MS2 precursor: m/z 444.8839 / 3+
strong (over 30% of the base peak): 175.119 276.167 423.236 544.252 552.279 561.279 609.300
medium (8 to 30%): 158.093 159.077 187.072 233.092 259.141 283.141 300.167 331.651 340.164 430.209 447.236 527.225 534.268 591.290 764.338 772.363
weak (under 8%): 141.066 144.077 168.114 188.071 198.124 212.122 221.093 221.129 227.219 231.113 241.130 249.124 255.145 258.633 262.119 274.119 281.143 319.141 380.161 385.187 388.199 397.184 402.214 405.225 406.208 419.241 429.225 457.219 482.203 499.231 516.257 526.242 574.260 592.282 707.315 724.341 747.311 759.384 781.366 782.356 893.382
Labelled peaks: 175.119: y1 | 276.167: y2 | 423.236: y3 | 212.122: y3^2 | 552.279: y4 | 609.300: y5 | 772.363: y6 | 574.260: y9^2 | 300.167: b3 | 447.236: b4 | 561.279: b5 | 281.143: b5^2 | 724.341: b6 | 781.366: b7 | 158.093: y1-NH3 | 259.141: y2-NH3 | 405.225: y3-H2O | 406.208: y3-NH3 | 534.268: y4-H2O | 591.290: y5-H2O | 168.114: b2-H2O | 283.141: b3-NH3 | 429.225: b4-H2O | 430.209: b4-NH3 | 544.252: b5-NH3 | 707.315: b6-NH3 | 764.338: b7-NH3 | 893.382: b8-NH3 | 419.241: a4 | 159.077: int GE-CO | 187.072: int GE | 221.093: int YG | 221.129: int FT-CO | 231.113: int FT-H2O | 249.124: int FT | 262.119: int NF | 319.141: int GNF | 482.203: int FNYG
Candidate peptides:
- KGNFNYGEFTR (high)
Modifications: none
Chemical formula: C60H85N17O18
Monoisotopic mass: 1331.6258 Da
Error: +3.0 ppm
Share of listed intensity explained: 81%
Bond coverage: 9 of 10
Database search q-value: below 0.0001
Protein's organism: Danio rerio
Measured neutral mass: 1331.630 Da

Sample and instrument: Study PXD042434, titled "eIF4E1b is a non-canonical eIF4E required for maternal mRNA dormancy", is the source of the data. Organism(s): Danio rerio. For digestion, trypsin was used. Peptides were fragmented with HCD.